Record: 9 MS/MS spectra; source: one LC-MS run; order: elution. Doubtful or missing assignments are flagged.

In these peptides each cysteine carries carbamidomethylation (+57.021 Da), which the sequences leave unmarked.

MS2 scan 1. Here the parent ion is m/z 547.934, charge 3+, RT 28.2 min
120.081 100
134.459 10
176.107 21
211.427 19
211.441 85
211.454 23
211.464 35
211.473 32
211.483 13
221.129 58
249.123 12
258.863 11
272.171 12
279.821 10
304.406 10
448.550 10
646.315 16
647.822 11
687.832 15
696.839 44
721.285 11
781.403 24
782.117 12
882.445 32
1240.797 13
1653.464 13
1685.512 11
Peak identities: immonium F 120.081; a2 221.129; y12 2+ 696.839; y7 882.445; y6 781.403; y11 2+ 646.315; y12-H2O 2+ 687.832; b2 249.123
First choice: FTTGNTHTAYVICR via the M+1 peak (90%)
Modifications: only the fixed ones; Bonds covered: 4 of 13; Source protein: Long-chain acyl-[acyl-carrier-protein] reductase (sll0209, Q55687); Protein positions: 127-140; Organism: Synechocystis sp.; Measured neutral mass: 1640.780 Da (M+1 peak)

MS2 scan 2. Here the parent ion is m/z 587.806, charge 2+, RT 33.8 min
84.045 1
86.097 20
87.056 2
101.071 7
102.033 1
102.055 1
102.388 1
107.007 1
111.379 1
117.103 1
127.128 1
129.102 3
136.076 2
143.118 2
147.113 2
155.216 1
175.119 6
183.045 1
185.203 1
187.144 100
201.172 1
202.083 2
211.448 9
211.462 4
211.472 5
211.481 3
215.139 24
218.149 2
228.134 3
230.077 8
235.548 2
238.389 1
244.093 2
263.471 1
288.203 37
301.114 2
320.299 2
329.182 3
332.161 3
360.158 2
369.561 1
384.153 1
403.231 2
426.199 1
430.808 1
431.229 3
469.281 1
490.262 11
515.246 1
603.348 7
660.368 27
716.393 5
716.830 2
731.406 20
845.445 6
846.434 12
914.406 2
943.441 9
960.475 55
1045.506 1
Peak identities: a2 187.144; y9 960.475; y2 288.203; y6 660.368; b2 215.139; immonium L/I 86.097; y7 731.406; y8 846.434; y4 490.262; y9-NH3 943.441; int. NN[Deamidated] 230.077; y5 603.348; y1 175.119; b3 329.182; int. LN 228.134; int. NN[Deamidated]-CO 202.083; immonium N 87.056; int. NN[Deamidated]A 301.114; int. N[Deamidated]AG 244.093; y3 403.231; b5 515.246; b4-H2O 426.199
First choice: TLNN[Deamidated]AGISDIR (95%)
Modifications: deamidation on N4; Bonds covered: 9 of 10; Source protein: Small ribosomal subunit protein uS3 (rpsC, P73314); Protein positions: 46-56; Organism: Synechocystis sp.; Measured neutral mass: 1173.597 Da

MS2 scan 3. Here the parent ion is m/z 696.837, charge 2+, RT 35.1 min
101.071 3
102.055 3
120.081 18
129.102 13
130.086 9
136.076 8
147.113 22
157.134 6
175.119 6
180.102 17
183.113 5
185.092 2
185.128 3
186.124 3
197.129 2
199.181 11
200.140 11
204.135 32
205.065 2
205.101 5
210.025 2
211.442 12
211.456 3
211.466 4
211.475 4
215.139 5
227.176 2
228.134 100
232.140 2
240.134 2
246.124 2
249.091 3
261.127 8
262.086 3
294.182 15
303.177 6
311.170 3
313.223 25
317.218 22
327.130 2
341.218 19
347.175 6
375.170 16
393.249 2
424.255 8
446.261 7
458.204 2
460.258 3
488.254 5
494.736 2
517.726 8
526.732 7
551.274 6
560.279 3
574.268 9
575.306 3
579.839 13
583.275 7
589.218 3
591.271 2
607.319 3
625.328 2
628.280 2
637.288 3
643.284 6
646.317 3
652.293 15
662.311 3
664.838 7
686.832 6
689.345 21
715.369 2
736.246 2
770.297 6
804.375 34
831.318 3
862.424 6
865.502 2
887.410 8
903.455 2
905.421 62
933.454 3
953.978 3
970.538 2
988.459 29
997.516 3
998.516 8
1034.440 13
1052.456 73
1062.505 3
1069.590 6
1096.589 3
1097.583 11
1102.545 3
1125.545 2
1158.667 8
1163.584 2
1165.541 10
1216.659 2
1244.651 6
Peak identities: b3 228.134; y9 1052.456; y8 905.421; y7 804.375; y2 204.135; y9-CH4SO 988.459; a4 313.223; y3 317.218; y1 147.113; y6 689.345; b4 341.218; y1-H2O 129.102; y9-H2O 1034.440; a3 200.140; int. LI-CO 199.181; y10 1165.541; y1-NH3 130.086; y10-H2O 2+ 574.268; y9-H2O 2+ 517.726; int. IM[Oxidation] 261.127; b5-CH4SO 424.255; y8-H2O 887.410; y9 2+ 526.732; y4 446.261; y10 2+ 583.275; prec-CH4SO 2+ 664.838; y10-CH4SO 2+ 551.274; b5 488.254; a5 460.258; int. M[Oxidation]T 249.091; y2-H2O 186.124; y5 575.306; immonium E 102.055; y9-CH4SO 2+ 494.736; b11-CH4SO 1125.545; int. LI 227.176
First choice: GGLIM[Oxidation]TN[Deamidated]NEELGK (98%)
Modifications: oxidation on M5 and deamidation on N7; Bonds covered: 10 of 12; Source protein: Serine hydroxymethyltransferase (glyA, P77962); Protein positions: 238-250; Organism: Synechocystis sp.; Measured neutral mass: 1391.659 Da

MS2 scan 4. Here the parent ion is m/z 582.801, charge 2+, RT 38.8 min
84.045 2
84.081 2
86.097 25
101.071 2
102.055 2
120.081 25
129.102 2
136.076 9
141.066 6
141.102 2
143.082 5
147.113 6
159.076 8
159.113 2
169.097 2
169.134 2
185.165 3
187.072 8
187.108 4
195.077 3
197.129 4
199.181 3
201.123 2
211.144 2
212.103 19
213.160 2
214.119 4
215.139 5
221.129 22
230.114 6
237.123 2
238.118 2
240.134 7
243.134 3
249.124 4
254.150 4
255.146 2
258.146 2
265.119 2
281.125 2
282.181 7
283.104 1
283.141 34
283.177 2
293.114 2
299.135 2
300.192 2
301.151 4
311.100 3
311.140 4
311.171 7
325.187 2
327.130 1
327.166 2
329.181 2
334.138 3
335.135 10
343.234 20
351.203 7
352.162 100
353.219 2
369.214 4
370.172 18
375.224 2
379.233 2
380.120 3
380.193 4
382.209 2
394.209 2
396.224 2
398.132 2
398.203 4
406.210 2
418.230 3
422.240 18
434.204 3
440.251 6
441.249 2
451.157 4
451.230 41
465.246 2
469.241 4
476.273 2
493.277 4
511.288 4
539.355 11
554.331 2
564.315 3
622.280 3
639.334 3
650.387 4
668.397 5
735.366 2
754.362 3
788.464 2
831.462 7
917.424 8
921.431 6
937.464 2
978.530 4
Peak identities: immonium F 120.081; y3 343.234; y5 539.355; immonium Y 136.076; a2 159.076; b2 187.072; y7 831.462; y1 147.113; y6 668.397; y6-H2O 650.387; y8 978.530; b3 334.138; immonium E 102.055; immonium E-H2O 84.045; immonium K-NH3 84.081; y1-H2O 129.102
First choice: GEFYEPVPVK (85%)
Modifications: none; Bonds covered: 6 of 9; Source protein: Slr0793 protein (slr0793, Q55934); Protein positions: 91-100; Organism: Synechocystis sp.; Measured neutral mass: 1163.587 Da

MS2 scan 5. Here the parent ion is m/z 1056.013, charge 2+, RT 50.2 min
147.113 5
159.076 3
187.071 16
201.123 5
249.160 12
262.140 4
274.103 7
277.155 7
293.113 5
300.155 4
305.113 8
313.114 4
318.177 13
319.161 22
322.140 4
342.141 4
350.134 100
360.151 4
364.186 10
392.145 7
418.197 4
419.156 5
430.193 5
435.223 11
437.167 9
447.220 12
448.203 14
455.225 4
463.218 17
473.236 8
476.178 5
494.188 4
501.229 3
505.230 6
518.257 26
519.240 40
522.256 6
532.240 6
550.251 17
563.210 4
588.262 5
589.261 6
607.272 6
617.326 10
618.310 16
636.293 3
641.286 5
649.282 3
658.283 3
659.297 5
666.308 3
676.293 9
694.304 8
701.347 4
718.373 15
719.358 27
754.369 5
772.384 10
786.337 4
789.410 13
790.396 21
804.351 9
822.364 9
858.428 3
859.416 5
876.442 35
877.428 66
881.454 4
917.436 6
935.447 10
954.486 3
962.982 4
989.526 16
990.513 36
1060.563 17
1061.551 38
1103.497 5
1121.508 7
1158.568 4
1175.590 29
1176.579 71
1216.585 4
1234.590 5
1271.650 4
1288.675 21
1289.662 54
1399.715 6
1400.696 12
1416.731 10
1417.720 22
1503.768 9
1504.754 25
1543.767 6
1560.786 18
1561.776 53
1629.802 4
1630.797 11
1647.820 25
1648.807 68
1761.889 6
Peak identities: b3 350.134; y12 1176.579; y17 1648.807; y9 877.428; y13 1289.662; y16 1561.776; y5 519.240; y11 1061.551; y10 990.513; y7 719.358; y15 1504.754; y14 1417.720; y3 319.161; y8 790.396; b4 463.218; b5 550.251; y6 618.310; b2 187.071; y4 448.203; y14-NH3 1400.696; int. YL-CO 249.160; a4 435.223; y17-H2O 1630.797; y8-H2O 772.384; b9 935.447; int. YLS 364.186; b8-H2O 804.351; b7-H2O 676.293; b8 822.364; b7 694.304; int. YL 277.155; b11 1121.508; y16-H2O 1543.767; b5-H2O 532.240; b6-H2O 589.261; y18 1761.889; y14-H2O 1399.715; b9-H2O 917.436; a5 522.256; b6 607.272; y9-H2O 859.416; y4-H2O 430.193; int. LS 201.123; b12 1234.590; b11-H2O 1103.497; y1 147.113; int. EY 293.113; int. SGSQ 360.151; y7-H2O 701.347; y2 262.140; int. LDA 300.155; b12-H2O 1216.585; y18 2+ 881.454; y12-H2O 1158.568; y13-H2O 1271.650; a3 322.140; y19 2+ 962.982; y5-H2O 501.229; a7 666.308; a2 159.076
First choice: GEYLSGSQLDALSATVAEGN[Deamidated]K (99%)
Modifications: deamidation on N20; Bonds covered: 19 of 20; Source protein: C-phycocyanin beta subunit (cpcB, Q54714); Protein positions: 16-36; Organism: Synechocystis sp.; Measured neutral mass: 2110.011 Da

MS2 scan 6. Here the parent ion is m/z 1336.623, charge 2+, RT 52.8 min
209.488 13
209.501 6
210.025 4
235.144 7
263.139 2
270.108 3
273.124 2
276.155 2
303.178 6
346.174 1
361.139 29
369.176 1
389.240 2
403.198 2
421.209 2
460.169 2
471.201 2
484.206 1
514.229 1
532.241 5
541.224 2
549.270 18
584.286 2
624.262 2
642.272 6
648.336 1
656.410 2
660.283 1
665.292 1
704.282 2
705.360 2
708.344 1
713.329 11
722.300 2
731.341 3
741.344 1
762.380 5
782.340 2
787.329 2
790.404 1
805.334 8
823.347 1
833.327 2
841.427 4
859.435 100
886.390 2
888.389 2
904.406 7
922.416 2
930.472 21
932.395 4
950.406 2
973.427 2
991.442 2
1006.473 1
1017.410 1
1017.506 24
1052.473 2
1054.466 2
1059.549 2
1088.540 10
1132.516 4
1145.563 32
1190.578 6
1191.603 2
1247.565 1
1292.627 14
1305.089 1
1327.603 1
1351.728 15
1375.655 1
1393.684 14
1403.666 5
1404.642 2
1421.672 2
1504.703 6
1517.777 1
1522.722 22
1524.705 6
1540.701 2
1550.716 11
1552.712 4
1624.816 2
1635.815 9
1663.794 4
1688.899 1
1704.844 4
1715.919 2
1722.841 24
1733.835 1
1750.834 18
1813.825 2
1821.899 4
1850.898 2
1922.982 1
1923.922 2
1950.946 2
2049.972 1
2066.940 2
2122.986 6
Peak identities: y8 859.435; y12 1145.563; y10 1017.506; y15 1522.722; y9 930.472; y17 1750.834; y4 549.270; y13 1292.627; y14 1393.684; y11 1088.540; y16 1635.815; b8-H2O 805.334; a2 235.144; b9-H2O 904.406; y15-H2O 1504.703; y21 2122.986; b5-H2O 532.241; y7 762.380; y8-H2O 841.427; b11-H2O 1132.516; b2 263.139; int. PGGVCL 584.286; y3 389.240; b18 1813.825; y6 705.360; b7 722.300; y2 276.155; b9 922.416; b7-H2O 704.282; int. PGGVC 471.201; b4 421.209; y19 1950.946; b4-H2O 403.198; y5 648.336; b8 823.347
First choice: YVGTEGDTVS[Formyl]IETFGASAPGGVCLEK (55%) or YVGTEGDTVSIET[Formyl]FGASAPGGVCLEK (20%) or YVGTEGDT[Formyl]VSIETFGASAPGGVCLEK (5%)
The fragments leave the site open.
Measured neutral mass: 2671.231 Da

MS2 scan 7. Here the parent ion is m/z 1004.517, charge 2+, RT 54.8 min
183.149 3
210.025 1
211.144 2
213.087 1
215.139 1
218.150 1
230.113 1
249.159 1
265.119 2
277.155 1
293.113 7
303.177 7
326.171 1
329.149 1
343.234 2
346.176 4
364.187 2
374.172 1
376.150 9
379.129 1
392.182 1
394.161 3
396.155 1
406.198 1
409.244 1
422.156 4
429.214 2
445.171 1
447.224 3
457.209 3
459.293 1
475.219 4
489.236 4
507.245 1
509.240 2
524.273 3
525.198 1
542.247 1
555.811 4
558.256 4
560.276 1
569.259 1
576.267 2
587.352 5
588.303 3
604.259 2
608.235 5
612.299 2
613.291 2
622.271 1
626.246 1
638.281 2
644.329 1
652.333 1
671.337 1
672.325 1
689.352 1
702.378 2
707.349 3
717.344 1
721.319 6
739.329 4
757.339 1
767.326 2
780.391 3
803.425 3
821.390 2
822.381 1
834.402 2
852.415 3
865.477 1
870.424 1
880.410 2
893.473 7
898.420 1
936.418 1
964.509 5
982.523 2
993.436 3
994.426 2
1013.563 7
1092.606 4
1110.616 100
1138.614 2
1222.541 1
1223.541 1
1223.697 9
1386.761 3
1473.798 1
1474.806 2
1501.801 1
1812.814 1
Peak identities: y10 1110.616; b3-H2O 376.150; y11 1223.697; b2 293.113; y9 1013.563; y5 587.352; y10 2+ 555.811; y10-H2O 1092.606; b4-H2O 489.236; y12 1386.761; int. LP-CO 183.149; y7 803.425; b3 394.161; int. PPLTD 524.273; a2 265.119; y6 702.378; b6-H2O 767.326; int. LP 211.144; b7-H2O 880.410; b5-H2O 604.259; y2 218.150; y13 1501.801; b5 622.271; int. YL-CO 249.159; int. YL 277.155; y4 459.293; int. PPLT 409.244; int. LS[Formyl]Y 392.182; int. LS[Formyl]Y-H2O 374.172; int. TL 215.139; a7 870.424; b7 898.420; b4 507.245; int. PPLTDQ 652.333
First choice: YETLS[Formyl]YLPPLTDQQIAK (90%)
Modifications: formylation on S5; Bonds covered: 12 of 16; Source protein: Ribulose bisphosphate carboxylase small subunit (cbbS, P54206); Protein positions: 10-26; Organism: Synechocystis sp.; Measured neutral mass: 2007.019 Da

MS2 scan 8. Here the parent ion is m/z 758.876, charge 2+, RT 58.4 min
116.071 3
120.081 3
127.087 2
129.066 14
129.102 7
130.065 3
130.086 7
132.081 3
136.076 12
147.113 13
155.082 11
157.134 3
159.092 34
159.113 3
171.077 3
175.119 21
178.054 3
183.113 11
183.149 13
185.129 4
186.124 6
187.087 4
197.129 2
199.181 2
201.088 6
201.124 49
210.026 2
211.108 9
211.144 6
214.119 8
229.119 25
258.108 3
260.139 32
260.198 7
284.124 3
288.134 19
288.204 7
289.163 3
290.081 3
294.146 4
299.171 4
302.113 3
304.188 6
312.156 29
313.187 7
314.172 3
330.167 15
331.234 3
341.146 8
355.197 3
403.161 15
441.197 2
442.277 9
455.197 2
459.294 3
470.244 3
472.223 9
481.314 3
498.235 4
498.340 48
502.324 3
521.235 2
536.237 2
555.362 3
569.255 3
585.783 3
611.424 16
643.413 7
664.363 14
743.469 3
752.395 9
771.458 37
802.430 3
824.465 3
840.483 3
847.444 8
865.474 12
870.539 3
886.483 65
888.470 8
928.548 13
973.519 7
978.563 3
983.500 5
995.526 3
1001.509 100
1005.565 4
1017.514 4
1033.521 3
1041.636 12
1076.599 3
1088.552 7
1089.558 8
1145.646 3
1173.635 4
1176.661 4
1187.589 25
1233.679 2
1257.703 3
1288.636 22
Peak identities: y8 1001.509; y7 886.483; a2 201.124; y4 498.340; y6 771.458; immonium W 159.092; int. TW-CO 260.139; b3-H2O 312.156; y9 1187.589; b2 229.119; y10 1288.636; y1 175.119; int. TW 288.134; y5 611.424; int. TWD 403.161; b3 330.167; int. LP-CO 183.149; b2-H2O 211.108; y2 288.204; int. LP 211.144; y8-H2O 983.500; b4-H2O 498.235; y9-NH3 2+ 585.783; int. WD 302.113; y4-NH3 481.314
First choice: EVTWDN[Deamidated]CLPLLR (99%)
Modifications: deamidation on N6; Bonds covered: 9 of 11; Source protein: Slr1505 protein (slr1505, P73943); Protein positions: 139-150; Organism: Synechocystis sp.; Measured neutral mass: 1515.737 Da

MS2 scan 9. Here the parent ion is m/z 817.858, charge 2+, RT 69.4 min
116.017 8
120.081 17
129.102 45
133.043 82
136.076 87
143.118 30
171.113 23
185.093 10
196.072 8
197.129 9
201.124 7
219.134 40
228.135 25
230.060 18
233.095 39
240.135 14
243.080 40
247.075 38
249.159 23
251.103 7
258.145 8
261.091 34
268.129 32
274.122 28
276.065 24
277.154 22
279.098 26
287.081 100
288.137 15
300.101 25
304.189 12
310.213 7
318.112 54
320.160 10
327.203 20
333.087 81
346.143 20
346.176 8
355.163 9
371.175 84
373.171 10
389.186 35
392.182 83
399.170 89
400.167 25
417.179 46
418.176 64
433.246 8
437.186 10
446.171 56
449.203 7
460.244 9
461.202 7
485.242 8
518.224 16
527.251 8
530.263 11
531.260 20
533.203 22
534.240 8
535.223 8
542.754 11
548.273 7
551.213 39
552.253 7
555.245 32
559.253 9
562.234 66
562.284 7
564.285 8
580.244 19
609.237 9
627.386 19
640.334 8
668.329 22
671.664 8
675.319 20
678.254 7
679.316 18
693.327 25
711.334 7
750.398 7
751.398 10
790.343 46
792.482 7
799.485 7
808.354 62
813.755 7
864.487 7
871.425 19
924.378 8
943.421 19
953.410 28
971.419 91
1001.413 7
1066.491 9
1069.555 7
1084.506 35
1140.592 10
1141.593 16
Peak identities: b8 971.419; b4-H2O 399.170; immonium Y 136.076; int. YLD 392.182; immonium C(cam) 133.043; int. CS[Formyl]G 333.087; b5-H2O 562.234; b7 808.354; int. ICS[Formyl]G 446.171; b3 318.112; b4 417.179; b7-H2O 790.343; y2 219.134; b2-H2O 243.080; y5 551.213; a2 233.095; a4 389.186; b9 1084.506; b2 261.091; int. YLDY 555.245; b8-H2O 953.410; b6 693.327; b3-H2O 300.101; y5-H2O 533.203; b6-H2O 675.319; b5 580.244; a8 943.421; int. MGV 288.137; y4-H2O 373.171; int. YIC 437.186; int. GVY 320.160; b9-H2O 1066.491; y3-H2O 258.145; int. GVYL 433.246; y8-H2O 924.378; y2-H2O 201.124; a5 552.253
First choice: EMGVYLDYICS[Formyl]GLS (90%)
Modifications: formylation on S11; Bonds covered: 9 of 13; Source protein: Allophycocyanin beta chain (apcB, Q01952); Protein positions: 148-161; Organism: Synechocystis sp.; Measured neutral mass: 1633.701 Da

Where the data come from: The specimen is from Synechocystis sp. PCC 6803 substr. GT-I. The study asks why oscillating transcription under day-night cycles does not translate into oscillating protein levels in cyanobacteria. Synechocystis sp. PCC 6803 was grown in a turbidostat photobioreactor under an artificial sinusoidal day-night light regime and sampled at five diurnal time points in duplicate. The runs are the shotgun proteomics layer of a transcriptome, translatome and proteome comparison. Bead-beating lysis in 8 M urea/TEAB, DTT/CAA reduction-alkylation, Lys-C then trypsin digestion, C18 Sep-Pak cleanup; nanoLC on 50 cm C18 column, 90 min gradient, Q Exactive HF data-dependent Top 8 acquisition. Sample conditions: strain: PCC 6803 substrain GT-I; material: cells; medium: BG-11; setting: turbidostat photobioreactor, artificial day-night light regime, 7% CO2. Proteolytic enzyme: trypsin. Acquisition details: instrument Q Exactive HF, fragmentation HCD.